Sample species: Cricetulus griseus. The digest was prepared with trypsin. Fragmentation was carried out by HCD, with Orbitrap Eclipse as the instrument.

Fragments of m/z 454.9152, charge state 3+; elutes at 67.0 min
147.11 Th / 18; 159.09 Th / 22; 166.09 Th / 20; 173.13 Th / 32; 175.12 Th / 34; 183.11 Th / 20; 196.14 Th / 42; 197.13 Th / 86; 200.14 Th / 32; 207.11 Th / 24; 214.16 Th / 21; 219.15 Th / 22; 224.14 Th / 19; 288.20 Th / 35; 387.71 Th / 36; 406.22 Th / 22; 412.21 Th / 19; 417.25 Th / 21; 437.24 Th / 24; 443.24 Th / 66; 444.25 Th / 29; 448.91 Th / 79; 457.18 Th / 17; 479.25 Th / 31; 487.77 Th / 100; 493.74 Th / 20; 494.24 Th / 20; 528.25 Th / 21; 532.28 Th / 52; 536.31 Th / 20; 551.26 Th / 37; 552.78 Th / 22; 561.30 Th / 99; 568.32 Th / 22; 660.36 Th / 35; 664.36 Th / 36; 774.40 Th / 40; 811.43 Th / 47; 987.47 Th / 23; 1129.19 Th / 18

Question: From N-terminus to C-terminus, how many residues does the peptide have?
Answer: The peptide is 11 residues long.

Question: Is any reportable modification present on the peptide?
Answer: Negative.

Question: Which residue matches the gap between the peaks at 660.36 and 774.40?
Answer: A difference of 114.04 is observed; it matches asparagine (N), residue mass 114.04.

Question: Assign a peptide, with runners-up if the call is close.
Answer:
  QLFSLNKDELR	very strong, 99%

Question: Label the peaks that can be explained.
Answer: 175.12 y1 | 214.16 a2 | 224.14 b2-H2O | 288.20 y2 | 387.71 y6++ | 417.25 y3 | 444.25 y7++ | 448.91 precursor-H2O+++ | 479.25 y8-NH3++ | 487.77 y8++ | 532.28 y4 | 552.78 y9-NH3++ | 561.30 y9++ | 660.36 y5 | 774.40 y6

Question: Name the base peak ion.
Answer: m/z 487.77 is assigned as y8++, that is, the last 8 residues (SLNKDELR), charge 2+.

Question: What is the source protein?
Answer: Epidermal growth factor receptor kinase substrate 8 (H671_8g19417, A0A061I028), residues 755 to 765; the same sequence is also encoded elsewhere (other genes: 1).

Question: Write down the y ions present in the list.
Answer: y1, y2, y3, y4, y5, y6, y7, y8 and y9.